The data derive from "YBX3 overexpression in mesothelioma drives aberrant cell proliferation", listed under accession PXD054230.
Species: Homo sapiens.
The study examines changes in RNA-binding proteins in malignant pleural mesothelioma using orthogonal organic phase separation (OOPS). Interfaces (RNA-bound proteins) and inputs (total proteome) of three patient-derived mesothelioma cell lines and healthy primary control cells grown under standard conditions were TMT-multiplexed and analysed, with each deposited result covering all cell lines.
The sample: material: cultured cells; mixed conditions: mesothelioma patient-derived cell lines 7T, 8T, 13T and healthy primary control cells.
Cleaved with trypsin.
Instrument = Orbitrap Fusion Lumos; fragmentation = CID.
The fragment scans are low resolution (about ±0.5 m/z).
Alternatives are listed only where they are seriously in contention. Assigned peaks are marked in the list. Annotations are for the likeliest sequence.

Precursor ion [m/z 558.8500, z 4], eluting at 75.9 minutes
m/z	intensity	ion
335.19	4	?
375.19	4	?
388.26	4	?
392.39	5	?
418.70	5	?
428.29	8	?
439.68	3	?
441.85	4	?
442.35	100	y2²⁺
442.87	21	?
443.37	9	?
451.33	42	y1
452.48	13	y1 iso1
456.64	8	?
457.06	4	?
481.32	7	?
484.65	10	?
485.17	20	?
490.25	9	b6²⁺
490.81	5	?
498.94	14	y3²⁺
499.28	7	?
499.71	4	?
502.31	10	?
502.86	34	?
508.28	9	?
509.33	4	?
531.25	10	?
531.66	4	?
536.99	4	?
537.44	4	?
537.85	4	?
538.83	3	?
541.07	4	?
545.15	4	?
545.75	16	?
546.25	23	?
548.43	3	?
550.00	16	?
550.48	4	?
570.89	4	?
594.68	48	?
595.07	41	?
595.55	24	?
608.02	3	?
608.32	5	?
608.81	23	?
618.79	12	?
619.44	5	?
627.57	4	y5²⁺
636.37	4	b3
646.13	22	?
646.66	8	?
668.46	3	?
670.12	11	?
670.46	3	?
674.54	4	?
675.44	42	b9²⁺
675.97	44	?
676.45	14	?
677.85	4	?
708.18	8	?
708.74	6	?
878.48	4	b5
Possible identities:
1. (tmtpro)-ALFLETEQLK(tmtpro)K(tmtpro) (prob. 0.99)
Calculated mass: 2231.3711 Da
Mass error: -0.1 ppm
Intensity explained: 28%
Backbone bonds with an ion: 6 of 10
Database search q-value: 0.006
Taxon: Homo sapiens
Stretches of unproven order: A1-F3, L4-E5, E7-Q8